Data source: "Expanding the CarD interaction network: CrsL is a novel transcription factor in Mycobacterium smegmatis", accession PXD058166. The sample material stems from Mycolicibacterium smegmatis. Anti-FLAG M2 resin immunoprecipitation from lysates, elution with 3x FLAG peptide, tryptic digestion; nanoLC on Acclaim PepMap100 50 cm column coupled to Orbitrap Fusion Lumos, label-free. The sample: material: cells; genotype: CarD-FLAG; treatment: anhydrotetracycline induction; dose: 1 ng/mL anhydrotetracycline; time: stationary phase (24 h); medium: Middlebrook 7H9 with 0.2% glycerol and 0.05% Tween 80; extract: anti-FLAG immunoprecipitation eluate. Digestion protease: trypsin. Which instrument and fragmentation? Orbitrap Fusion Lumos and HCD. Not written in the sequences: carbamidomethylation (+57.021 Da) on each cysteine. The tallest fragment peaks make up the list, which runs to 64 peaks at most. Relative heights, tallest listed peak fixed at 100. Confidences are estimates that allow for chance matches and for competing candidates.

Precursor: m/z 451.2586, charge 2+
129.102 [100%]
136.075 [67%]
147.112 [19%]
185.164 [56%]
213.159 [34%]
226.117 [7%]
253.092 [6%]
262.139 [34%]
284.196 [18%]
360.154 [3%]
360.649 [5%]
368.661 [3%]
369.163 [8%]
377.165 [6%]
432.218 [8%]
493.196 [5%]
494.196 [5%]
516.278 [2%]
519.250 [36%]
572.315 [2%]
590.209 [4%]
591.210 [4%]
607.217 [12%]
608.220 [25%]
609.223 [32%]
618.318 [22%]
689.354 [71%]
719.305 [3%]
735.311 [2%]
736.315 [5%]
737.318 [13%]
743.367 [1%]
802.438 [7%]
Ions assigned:
  432.218 y4
  519.250 y5
  618.318 y6
  689.354 y7
  802.438 y8
  213.159 b2
  284.196 b3
  185.164 a2
Peptide: VLAVSGAER
Confidence in the match: 99%
Mods: none; Elemental formula: C38H68N12O13; Monoisotopic mass: 900.5029 Da; Precursor mass error: -0.3 ppm; Intensity explained: 40%; Observed mass: 900.503 Da; Residues whose order the peaks leave open: G6-R9